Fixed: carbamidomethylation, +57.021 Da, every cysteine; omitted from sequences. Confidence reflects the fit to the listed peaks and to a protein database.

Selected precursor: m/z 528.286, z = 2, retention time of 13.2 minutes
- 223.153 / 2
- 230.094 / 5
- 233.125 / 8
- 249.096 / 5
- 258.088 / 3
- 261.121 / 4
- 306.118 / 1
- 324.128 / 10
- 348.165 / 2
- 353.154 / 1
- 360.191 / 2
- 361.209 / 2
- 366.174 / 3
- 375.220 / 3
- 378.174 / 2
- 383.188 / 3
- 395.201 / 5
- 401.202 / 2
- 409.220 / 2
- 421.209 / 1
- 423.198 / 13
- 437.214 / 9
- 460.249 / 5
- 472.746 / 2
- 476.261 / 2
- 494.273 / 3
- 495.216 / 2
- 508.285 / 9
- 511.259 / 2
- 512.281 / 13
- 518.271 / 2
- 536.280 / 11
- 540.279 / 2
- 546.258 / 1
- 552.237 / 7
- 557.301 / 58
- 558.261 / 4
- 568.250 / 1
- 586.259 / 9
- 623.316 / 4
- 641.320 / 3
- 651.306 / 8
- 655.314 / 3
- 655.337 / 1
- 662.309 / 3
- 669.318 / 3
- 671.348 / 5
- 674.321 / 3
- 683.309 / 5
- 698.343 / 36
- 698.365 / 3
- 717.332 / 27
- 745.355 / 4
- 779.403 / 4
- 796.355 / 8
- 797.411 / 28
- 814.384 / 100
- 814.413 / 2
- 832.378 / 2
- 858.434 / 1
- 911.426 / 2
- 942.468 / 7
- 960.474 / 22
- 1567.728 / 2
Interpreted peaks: 383.188 (int(PGLD)); 460.249 (y4+); 540.279 (y5-NH3+); 557.301 (y5+); 717.332 (y6+); 814.384 (y7+)
Best candidate: LKPCPGLDR - 0.99
Modifications: only the fixed ones
Formula: C45H78N14O13S
Share of listed intensity explained: 38%
Bond coverage: 4 of 8
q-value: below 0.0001
Observed mass: 1054.557 Da

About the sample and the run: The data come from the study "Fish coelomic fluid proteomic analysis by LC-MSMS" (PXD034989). Digested with trypsin. What were the spectra measured on? timsTOF Pro.